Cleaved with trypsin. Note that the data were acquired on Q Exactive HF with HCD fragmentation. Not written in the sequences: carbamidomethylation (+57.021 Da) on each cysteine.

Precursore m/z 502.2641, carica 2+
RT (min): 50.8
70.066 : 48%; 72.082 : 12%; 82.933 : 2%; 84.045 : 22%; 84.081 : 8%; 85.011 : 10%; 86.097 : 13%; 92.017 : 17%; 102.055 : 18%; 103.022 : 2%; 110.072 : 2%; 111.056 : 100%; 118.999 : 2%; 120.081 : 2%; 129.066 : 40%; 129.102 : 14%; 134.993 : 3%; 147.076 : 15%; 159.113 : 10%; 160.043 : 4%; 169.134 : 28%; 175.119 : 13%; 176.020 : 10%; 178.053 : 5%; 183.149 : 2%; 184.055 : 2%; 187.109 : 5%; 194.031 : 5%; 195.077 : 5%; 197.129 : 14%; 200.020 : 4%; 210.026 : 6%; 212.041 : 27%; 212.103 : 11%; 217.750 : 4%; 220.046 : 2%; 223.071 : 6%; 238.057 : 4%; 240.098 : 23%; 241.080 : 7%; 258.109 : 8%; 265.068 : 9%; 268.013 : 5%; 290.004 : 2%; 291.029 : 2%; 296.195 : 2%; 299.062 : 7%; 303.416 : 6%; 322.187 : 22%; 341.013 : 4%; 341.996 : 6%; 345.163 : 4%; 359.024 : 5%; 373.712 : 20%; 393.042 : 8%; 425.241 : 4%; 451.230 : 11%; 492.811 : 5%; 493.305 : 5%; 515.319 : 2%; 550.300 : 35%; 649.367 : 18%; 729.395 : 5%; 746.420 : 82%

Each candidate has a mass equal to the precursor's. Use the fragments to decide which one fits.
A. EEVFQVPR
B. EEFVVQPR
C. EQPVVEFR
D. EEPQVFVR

C. Matching the b and y ions to the spectrum gives 1 for A, 1 for B, 8 for C and 1 for D.

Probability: 99%
Identified fragments:
| m/z | ion |
|---|---|
| 175.119 | y1 |
| 322.187 | y2 |
| 451.230 | y3 |
| 550.300 | y4 |
| 649.367 | y5 |
| 746.420 | y6 |
| 373.712 | y6²⁺ |
| 258.109 | b2 |
| 729.395 | y6-NH3 |
| 240.098 | b2-H2O |
| 241.080 | b2-NH3 |
| 102.055 | a1 |
| 169.134 | int(PV-CO) |
| 197.129 | int(PV) |
| 296.195 | int(PVV) |
| 425.241 | int(PVVE) |
| 70.066 | immonium P |
| 72.082 | immonium V |
| 84.045 | immonium E-H2O |
| 120.081 | immonium F |